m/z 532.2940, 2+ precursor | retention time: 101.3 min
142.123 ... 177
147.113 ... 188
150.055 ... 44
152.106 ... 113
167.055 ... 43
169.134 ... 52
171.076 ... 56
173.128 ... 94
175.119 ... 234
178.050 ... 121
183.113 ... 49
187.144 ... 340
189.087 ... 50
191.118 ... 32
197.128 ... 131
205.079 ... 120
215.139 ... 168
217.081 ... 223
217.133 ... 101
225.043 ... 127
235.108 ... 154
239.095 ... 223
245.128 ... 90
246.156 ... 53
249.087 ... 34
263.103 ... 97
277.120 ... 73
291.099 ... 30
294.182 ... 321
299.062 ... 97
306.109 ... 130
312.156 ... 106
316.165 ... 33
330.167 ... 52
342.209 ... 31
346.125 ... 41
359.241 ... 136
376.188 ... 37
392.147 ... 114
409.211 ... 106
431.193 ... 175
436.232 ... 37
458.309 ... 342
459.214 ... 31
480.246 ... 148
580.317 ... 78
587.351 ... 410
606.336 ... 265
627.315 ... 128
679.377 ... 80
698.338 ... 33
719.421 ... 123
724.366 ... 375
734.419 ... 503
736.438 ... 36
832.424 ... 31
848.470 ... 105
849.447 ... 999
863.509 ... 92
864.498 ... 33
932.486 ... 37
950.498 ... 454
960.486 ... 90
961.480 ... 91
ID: LTDFEVLAR, very strong, 99%
Modifications: none
Formula: C48H78N12O15
Monoisotopic mass: 1062.5710 Da
Precursor error: +2.3 ppm
Cleavages seen: 8 of 8
Neutral mass: 1062.573 Da
Order taken from the database: none
Marked peaks: 175.119 (y1); 246.156 (y2); 359.241 (y3); 458.309 (y4); 587.351 (y5); 294.182 (y5²⁺); 734.419 (y6); 849.447 (y7); 950.498 (y8); 215.139 (b2); 330.167 (b3); 832.424 (y7-NH3); 932.486 (y8-H2O); 197.128 (b2-H2O); 312.156 (b3-H2O); 187.144 (a2); 189.087 (int TD-CO); 217.081 (int TD); 235.108 (int DF-CO); 263.103 (int DF); 277.120 (int FE); 376.188 (int FEV); 392.147 (int DFE)

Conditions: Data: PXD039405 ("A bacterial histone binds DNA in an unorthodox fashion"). Experimental condition: organism: Bdellovibrio bacteriovorus; material: cells; extract: whole cell extract; method: Q Exactive, HCD, 120 min gradient. The sample was digested using trypsin. The peptide ions were fragmented by HCD.